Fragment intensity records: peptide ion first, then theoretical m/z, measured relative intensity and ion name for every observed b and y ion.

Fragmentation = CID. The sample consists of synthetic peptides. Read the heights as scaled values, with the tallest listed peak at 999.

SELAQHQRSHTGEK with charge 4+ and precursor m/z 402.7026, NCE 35
1) mz=147.11 int=4 <y1>
2) mz=167.09 int=1 <y3^2>
3) mz=191.10 int=1 <y5^3>
4) mz=217.08 int=109 <b2>
5) mz=220.11 int=1 <y6^3>
6) mz=272.14 int=1 <y7^3>
7) mz=276.16 int=1 <y2>
8) mz=286.15 int=1 <y5^2>
9) mz=314.83 int=2 <y8^3>
10) mz=330.17 int=10 <b3>
11) mz=333.18 int=4 <y3>
12) mz=333.66 int=4 <b6^2>
13) mz=346.51 int=1 <b9^3>
14) mz=360.52 int=7 <y9^3>
15) mz=392.20 int=6 <b10^3>
16) mz=397.69 int=8 <b7^2>
17) mz=407.71 int=2 <y7^2>
18) mz=425.88 int=3 <b11^3>
19) mz=426.88 int=141 <y11^3>
20) mz=434.22 int=4 <y4>
21) mz=464.58 int=999 <y12^3>
22) mz=471.74 int=10 <y8^2>
23) mz=487.90 int=22 <b13^3>
24) mz=507.59 int=32 <y13^3>
25) mz=519.26 int=1 <b9^2>
26) mz=540.27 int=16 <y9^2>
27) mz=571.28 int=1 <y5>
28) mz=587.79 int=4 <b10^2>
29) mz=604.30 int=17 <y10^2>
30) mz=639.82 int=6 <y11^2>
31) mz=658.32 int=1 <y6>
32) mz=666.82 int=1 <b12^2>
33) mz=696.36 int=1 <y12^2>
34) mz=794.38 int=1 <b7>
35) mz=814.42 int=1 <y7>

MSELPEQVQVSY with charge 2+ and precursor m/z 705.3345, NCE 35
1) mz=219.08 int=24 <b2>
2) mz=269.11 int=240 <y2>
3) mz=348.12 int=143 <b3>
4) mz=368.18 int=79 <y3>
5) mz=461.21 int=453 <b4>
6) mz=496.24 int=417 <y4>
7) mz=558.26 int=47 <b5>
8) mz=595.31 int=192 <y5>
9) mz=687.30 int=199 <b6>
10) mz=723.37 int=55 <y6>
11) mz=815.36 int=216 <b7>
12) mz=852.41 int=23 <y7>
13) mz=914.43 int=565 <b8>
14) mz=949.46 int=999 <y8>
15) mz=1042.49 int=178 <b9>
16) mz=1062.55 int=40 <y9>
17) mz=1141.56 int=399 <b10>
18) mz=1191.59 int=1 <y10>
19) mz=1228.59 int=88 <b11>
20) mz=1278.62 int=1 <y11>

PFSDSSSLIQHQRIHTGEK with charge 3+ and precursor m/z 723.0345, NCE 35
1) mz=245.13 int=221 <b2>
2) mz=276.16 int=27 <y2>
3) mz=286.15 int=13 <y5^2>
4) mz=332.16 int=119 <b3>
5) mz=333.18 int=65 <y3>
6) mz=434.22 int=103 <y4>
7) mz=447.19 int=236 <b4>
8) mz=534.22 int=32 <b5>
9) mz=553.30 int=89 <y9^2>
10) mz=571.28 int=68 <y5>
11) mz=600.29 int=79 <b11^2>
12) mz=617.33 int=81 <y10^2>
13) mz=621.25 int=37 <b6>
14) mz=664.32 int=60 <b12^2>
15) mz=673.87 int=155 <y11^2>
16) mz=684.37 int=89 <y6>
17) mz=708.28 int=90 <b7>
18) mz=730.41 int=17 <y12^2>
19) mz=742.37 int=41 <b13^2>
20) mz=773.93 int=279 <y13^2>
21) mz=798.91 int=59 <b14^2>
22) mz=817.44 int=335 <y14^2>
23) mz=821.37 int=55 <b8>
24) mz=840.47 int=44 <y7>
25) mz=860.96 int=999 <y15^2>
26) mz=867.44 int=181 <b15^2>
27) mz=918.47 int=562 <y16^2>
28) mz=934.45 int=38 <b9>
29) mz=946.47 int=56 <b17^2>
30) mz=968.53 int=50 <y8>
31) mz=1011.00 int=194 <b18^2>
32) mz=1062.51 int=15 <b10>
33) mz=1105.59 int=45 <y9>
34) mz=1199.57 int=30 <b11>
35) mz=1233.64 int=12 <y10>
36) mz=1327.63 int=4 <b12>
37) mz=1346.73 int=6 <y11>

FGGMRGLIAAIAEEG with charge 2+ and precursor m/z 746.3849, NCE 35
1) mz=262.12 int=7 <b3>
2) mz=334.12 int=33 <y3>
3) mz=360.19 int=10 <b7^2>
4) mz=393.16 int=15 <b4>
5) mz=405.16 int=105 <y4>
6) mz=452.25 int=25 <b9^2>
7) mz=487.77 int=46 <b10^2>
8) mz=518.25 int=120 <y5>
9) mz=544.31 int=110 <b11^2>
10) mz=549.26 int=17 <b5>
11) mz=550.31 int=28 <y11^2>
12) mz=579.83 int=136 <b12^2>
13) mz=589.28 int=93 <y6>
14) mz=606.28 int=27 <b6>
15) mz=644.34 int=335 <y13^2>
16) mz=644.35 int=335 <b13^2>
17) mz=660.32 int=226 <y7>
18) mz=708.87 int=999 <b14^2>
19) mz=719.37 int=153 <b7>
20) mz=773.40 int=27 <y8>
21) mz=832.45 int=169 <b8>
22) mz=886.49 int=5 <y9>
23) mz=903.49 int=119 <b9>
24) mz=943.51 int=24 <y10>
25) mz=974.52 int=193 <b10>
26) mz=1087.61 int=461 <b11>
27) mz=1099.61 int=16 <y11>
28) mz=1158.65 int=150 <b12>
29) mz=1230.65 int=9 <y12>
30) mz=1287.67 int=58 <y13>
31) mz=1287.69 int=58 <b13>

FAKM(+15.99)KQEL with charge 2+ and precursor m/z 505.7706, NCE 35
1) mz=219.11 int=142 <b2>
2) mz=259.15 int=12 <y4^2>
3) mz=261.14 int=39 <y2>
4) mz=311.67 int=33 <b5^2>
5) mz=332.67 int=17 <y5^2>
6) mz=347.21 int=87 <b3>
7) mz=375.70 int=215 <b6^2>
8) mz=389.20 int=84 <y3>
9) mz=396.72 int=766 <y6^2>
10) mz=432.24 int=453 <y7^2>
11) mz=440.22 int=999 <b7^2>
12) mz=494.24 int=81 <b4>
13) mz=517.30 int=81 <y4>
14) mz=622.34 int=190 <b5>
15) mz=664.33 int=263 <y5>
16) mz=750.40 int=197 <b6>
17) mz=792.43 int=240 <y6>
18) mz=863.47 int=50 <y7>
19) mz=879.44 int=48 <b7>

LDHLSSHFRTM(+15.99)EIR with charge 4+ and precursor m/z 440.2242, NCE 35
1) mz=175.12 int=29 <y1>
2) mz=209.13 int=2 <y3^2>
3) mz=229.12 int=57 <b2>
4) mz=240.13 int=5 <b4^2>
5) mz=274.48 int=5 <y6^3>
6) mz=288.20 int=139 <y2>
7) mz=313.16 int=7 <b8^3>
8) mz=323.50 int=11 <y7^3>
9) mz=327.17 int=6 <b6^2>
10) mz=365.19 int=21 <b9^3>
11) mz=366.18 int=70 <b3>
12) mz=369.19 int=127 <y8^3>
13) mz=395.70 int=86 <b7^2>
14) mz=398.20 int=51 <y9^3>
15) mz=411.22 int=44 <y6^2>
16) mz=417.25 int=34 <y3>
17) mz=427.21 int=142 <y10^3>
18) mz=464.91 int=208 <y11^3>
19) mz=469.23 int=14 <b8^2>
20) mz=479.26 int=28 <b4>
21) mz=484.75 int=519 <y7^2>
22) mz=490.90 int=70 <b12^3>
23) mz=510.59 int=999 <y12^3>
24) mz=547.28 int=11 <b9^2>
25) mz=548.94 int=691 <y13^3>
26) mz=553.28 int=123 <y8^2>
27) mz=564.28 int=29 <y4>
28) mz=566.29 int=18 <b5>
29) mz=596.80 int=29 <y9^2>
30) mz=597.80 int=16 <b10^2>
31) mz=640.31 int=141 <y10^2>
32) mz=653.33 int=14 <b6>
33) mz=665.33 int=28 <y5>
34) mz=671.32 int=5 <b11^2>
35) mz=696.86 int=67 <y11^2>
36) mz=735.84 int=6 <b12^2>
37) mz=790.38 int=1 <b7>
38) mz=792.39 int=2 <b13^2>
39) mz=821.43 int=1 <y6>
40) mz=822.90 int=1 <y13^2>
41) mz=1105.56 int=2 <y8>

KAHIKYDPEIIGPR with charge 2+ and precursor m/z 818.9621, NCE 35
1) mz=272.17 int=5 <y2>
2) mz=329.19 int=14 <y3>
3) mz=337.20 int=27 <b3>
4) mz=391.23 int=1 <y7^2>
5) mz=442.28 int=15 <y4>
6) mz=450.28 int=140 <b4>
7) mz=477.26 int=1 <b8^2>
8) mz=530.28 int=3 <y9^2>
9) mz=555.36 int=83 <y5>
10) mz=578.38 int=72 <b5>
11) mz=594.32 int=10 <y10^2>
12) mz=598.33 int=3 <b10^2>
13) mz=650.87 int=25 <y11^2>
14) mz=683.38 int=4 <b12^2>
15) mz=684.40 int=7 <y6>
16) mz=719.40 int=300 <y12^2>
17) mz=741.44 int=53 <b6>
18) mz=754.91 int=120 <y13^2>
19) mz=781.46 int=999 <y7>
20) mz=856.47 int=450 <b7>
21) mz=896.48 int=147 <y8>
22) mz=953.52 int=1 <b8>
23) mz=1059.55 int=364 <y9>
24) mz=1082.56 int=41 <b9>
25) mz=1187.64 int=404 <y10>
26) mz=1195.65 int=17 <b10>
27) mz=1300.73 int=116 <y11>
28) mz=1308.73 int=27 <b11>
29) mz=1365.75 int=6 <b12>
30) mz=1437.78 int=14 <y12>
31) mz=1462.81 int=2 <b13>
32) mz=1508.82 int=2 <y13>

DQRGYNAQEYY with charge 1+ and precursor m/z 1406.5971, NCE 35
1) mz=400.19 int=2 <b3>
2) mz=457.22 int=1 <b4>
3) mz=474.19 int=1 <y3>
4) mz=602.25 int=3 <y4>
5) mz=620.28 int=3 <b5>
6) mz=673.28 int=3 <y5>
7) mz=734.32 int=9 <b6>
8) mz=787.33 int=1 <y6>
9) mz=805.36 int=4 <b7>
10) mz=933.42 int=8 <b8>
11) mz=950.39 int=2 <y7>
12) mz=1007.41 int=5 <y8>
13) mz=1062.46 int=71 <b9>
14) mz=1163.51 int=20 <y9>
15) mz=1225.52 int=35 <b10>
16) mz=1291.57 int=999 <y10>

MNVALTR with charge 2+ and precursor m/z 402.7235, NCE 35
1) mz=175.12 int=41 <y1>
2) mz=246.09 int=660 <b2>
3) mz=276.17 int=174 <y2>
4) mz=280.18 int=26 <y5^2>
5) mz=337.20 int=11 <y6^2>
6) mz=345.16 int=567 <b3>
7) mz=389.25 int=447 <y3>
8) mz=416.20 int=80 <b4>
9) mz=460.29 int=999 <y4>
10) mz=529.28 int=57 <b5>
11) mz=559.36 int=876 <y5>
12) mz=630.33 int=18 <b6>
13) mz=673.40 int=329 <y6>

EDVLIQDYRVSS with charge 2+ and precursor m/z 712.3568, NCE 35
1) mz=245.08 int=34 <b2>
2) mz=292.15 int=39 <y3>
3) mz=344.15 int=120 <b3>
4) mz=448.25 int=190 <y4>
5) mz=457.23 int=169 <b4>
6) mz=484.25 int=16 <y8^2>
7) mz=540.79 int=21 <y9^2>
8) mz=566.79 int=254 <b9^2>
9) mz=570.31 int=362 <b5>
10) mz=590.32 int=53 <y10^2>
11) mz=611.31 int=206 <y5>
12) mz=616.32 int=419 <b10^2>
13) mz=647.84 int=8 <y11^2>
14) mz=659.84 int=611 <b11^2>
15) mz=698.37 int=80 <b6>
16) mz=726.34 int=306 <y6>
17) mz=813.40 int=97 <b7>
18) mz=854.40 int=999 <y7>
19) mz=967.48 int=446 <y8>
20) mz=976.46 int=107 <b8>
21) mz=1080.57 int=171 <y9>
22) mz=1132.56 int=251 <b9>
23) mz=1179.64 int=18 <y10>
24) mz=1231.63 int=232 <b10>
25) mz=1294.66 int=2 <y11>
26) mz=1318.66 int=3 <b11>

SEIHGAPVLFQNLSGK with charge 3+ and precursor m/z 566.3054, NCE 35
1) mz=204.13 int=96 <y2>
2) mz=217.08 int=13 <b2>
3) mz=234.12 int=5 <b4^2>
4) mz=262.63 int=6 <b5^2>
5) mz=291.17 int=201 <y3>
6) mz=298.15 int=3 <b6^2>
7) mz=323.68 int=54 <y6^2>
8) mz=330.17 int=4 <b3>
9) mz=346.67 int=54 <b7^2>
10) mz=396.21 int=151 <b8^2>
11) mz=397.21 int=817 <y7^2>
12) mz=404.25 int=108 <y4>
13) mz=452.75 int=999 <b9^2>
14) mz=453.76 int=536 <y8^2>
15) mz=467.22 int=27 <b4>
16) mz=503.29 int=19 <y9^2>
17) mz=518.29 int=407 <y5>
18) mz=524.25 int=18 <b5>
19) mz=526.28 int=813 <b10^2>
20) mz=551.82 int=61 <y10^2>
21) mz=587.33 int=2 <y11^2>
22) mz=590.31 int=413 <b11^2>
23) mz=595.28 int=80 <b6>
24) mz=646.35 int=532 <y6>
25) mz=647.33 int=393 <b12^2>
26) mz=684.38 int=3 <y13^2>
27) mz=703.88 int=522 <b13^2>
28) mz=740.92 int=32 <y14^2>
29) mz=747.39 int=642 <b14^2>
30) mz=775.90 int=58 <b15^2>
31) mz=791.40 int=426 <b8>
32) mz=793.42 int=789 <y7>
33) mz=805.44 int=8 <y15^2>
34) mz=904.49 int=432 <b9>
35) mz=906.50 int=207 <y8>
36) mz=1005.57 int=4 <y9>
37) mz=1051.56 int=41 <b10>
38) mz=1102.63 int=1 <y10>
39) mz=1293.66 int=2 <b12>

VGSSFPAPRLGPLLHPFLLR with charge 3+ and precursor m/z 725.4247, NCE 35
1) mz=244.13 int=5 <b3>
2) mz=288.20 int=3 <y2>
3) mz=323.21 int=6 <y5^2>
4) mz=331.16 int=3 <b4>
5) mz=391.74 int=21 <y6^2>
6) mz=401.29 int=6 <y3>
7) mz=448.28 int=3 <y7^2>
8) mz=450.24 int=22 <b9^2>
9) mz=478.23 int=33 <b5>
10) mz=506.78 int=5 <b10^2>
11) mz=535.29 int=3 <b11^2>
12) mz=548.36 int=8 <y4>
13) mz=553.35 int=7 <y9^2>
14) mz=575.28 int=7 <b6>
15) mz=581.86 int=8 <y10^2>
16) mz=638.40 int=14 <y11^2>
17) mz=640.36 int=16 <b13^2>
18) mz=645.41 int=133 <y5>
19) mz=646.32 int=56 <b7>
20) mz=696.90 int=41 <b14^2>
21) mz=716.45 int=52 <y12^2>
22) mz=743.37 int=6 <b8>
23) mz=764.98 int=22 <y13^2>
24) mz=765.43 int=124 <b15^2>
25) mz=782.47 int=41 <y6>
26) mz=800.50 int=51 <y14^2>
27) mz=813.96 int=7 <b16^2>
28) mz=849.02 int=999 <y15^2>
29) mz=887.49 int=9 <b17^2>
30) mz=895.55 int=25 <y7>
31) mz=899.47 int=6 <b9>
32) mz=922.56 int=99 <y16^2>
33) mz=944.04 int=17 <b18^2>
34) mz=966.07 int=41 <y17^2>
35) mz=1000.58 int=24 <b19^2>
36) mz=1008.64 int=5 <y8>
37) mz=1012.56 int=4 <b10>
38) mz=1069.58 int=5 <b11>
39) mz=1105.69 int=4 <y9>
40) mz=1162.71 int=3 <y10>
41) mz=1166.63 int=2 <b12>
42) mz=1275.79 int=3 <y11>
43) mz=1279.72 int=4 <b13>
44) mz=1392.80 int=14 <b14>
45) mz=1529.86 int=1 <b15>

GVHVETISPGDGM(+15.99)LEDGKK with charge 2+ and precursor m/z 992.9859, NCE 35
1) mz=294.16 int=57 <b3>
2) mz=332.23 int=120 <y3>
3) mz=393.22 int=178 <b4>
4) mz=447.26 int=76 <y4>
5) mz=489.26 int=24 <b10^2>
6) mz=504.74 int=12 <y9^2>
7) mz=522.27 int=183 <b5>
8) mz=533.25 int=15 <y10^2>
9) mz=575.28 int=39 <b12^2>
10) mz=576.30 int=85 <y5>
11) mz=623.31 int=186 <b6>
12) mz=625.29 int=83 <y12^2>
13) mz=689.38 int=154 <y6>
14) mz=705.34 int=40 <b14^2>
15) mz=732.36 int=53 <y14^2>
16) mz=736.40 int=729 <b7>
17) mz=796.88 int=16 <y15^2>
18) mz=823.43 int=819 <b8>
19) mz=827.37 int=39 <b16^2>
20) mz=836.42 int=203 <y7>
21) mz=846.41 int=262 <y16^2>
22) mz=893.44 int=912 <y8>
23) mz=914.94 int=189 <y17^2>
24) mz=919.93 int=254 <b18^2>
25) mz=920.48 int=376 <b9>
26) mz=977.51 int=224 <b10>
27) mz=1008.47 int=57 <y9>
28) mz=1065.49 int=173 <y10>
29) mz=1092.53 int=699 <b11>
30) mz=1149.55 int=40 <b12>
31) mz=1162.54 int=780 <y11>
32) mz=1249.57 int=999 <y12>
33) mz=1296.59 int=101 <b13>
34) mz=1362.66 int=192 <y13>
35) mz=1409.67 int=23 <b14>
36) mz=1463.70 int=173 <y14>
37) mz=1538.72 int=182 <b15>
38) mz=1592.75 int=126 <y15>
39) mz=1653.74 int=414 <b16>
40) mz=1691.82 int=58 <y16>
41) mz=1710.76 int=50 <b17>
42) mz=1838.86 int=19 <b18>